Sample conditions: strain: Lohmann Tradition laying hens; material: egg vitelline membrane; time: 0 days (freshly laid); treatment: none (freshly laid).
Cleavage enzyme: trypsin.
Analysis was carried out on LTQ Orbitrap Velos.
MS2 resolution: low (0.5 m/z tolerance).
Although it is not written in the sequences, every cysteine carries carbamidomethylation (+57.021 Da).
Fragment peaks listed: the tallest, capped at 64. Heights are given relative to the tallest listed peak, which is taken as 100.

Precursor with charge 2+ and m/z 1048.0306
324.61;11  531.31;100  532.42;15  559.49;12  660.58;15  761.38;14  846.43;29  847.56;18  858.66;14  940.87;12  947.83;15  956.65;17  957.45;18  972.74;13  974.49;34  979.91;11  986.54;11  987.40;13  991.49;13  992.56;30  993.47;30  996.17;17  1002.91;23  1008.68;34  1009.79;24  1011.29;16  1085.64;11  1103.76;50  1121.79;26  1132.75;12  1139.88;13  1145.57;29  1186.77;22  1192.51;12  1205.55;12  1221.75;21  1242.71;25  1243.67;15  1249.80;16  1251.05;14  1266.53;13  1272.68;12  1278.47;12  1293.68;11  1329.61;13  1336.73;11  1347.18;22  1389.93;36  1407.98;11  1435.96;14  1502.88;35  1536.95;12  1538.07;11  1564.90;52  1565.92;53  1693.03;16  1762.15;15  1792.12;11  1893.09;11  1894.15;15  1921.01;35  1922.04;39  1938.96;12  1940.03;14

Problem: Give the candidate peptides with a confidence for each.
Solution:
1) SNVQFLFREQSVEGAVER (99%)

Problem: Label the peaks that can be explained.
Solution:
mz,ion
531.31,y5
532.42,y5 iso1
846.43,y8
847.56,y8 iso1
947.83,y16^2+
974.49,y9
992.56,b8
1085.64,y10-H2O
1103.76,y10
1242.71,y11-NH3
1243.67,y11-NH3 iso1
1249.80,b10
1336.73,b11
1564.90,b13
1565.92,b13 iso1
1894.15,y16
1921.01,b17
1922.04,b17 iso1

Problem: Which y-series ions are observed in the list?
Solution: y5, y8, y9, y10 and y16.

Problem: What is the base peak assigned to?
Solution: At m/z 531.31: y5, corresponding to the last 5 residues (GAVER), charge 1+.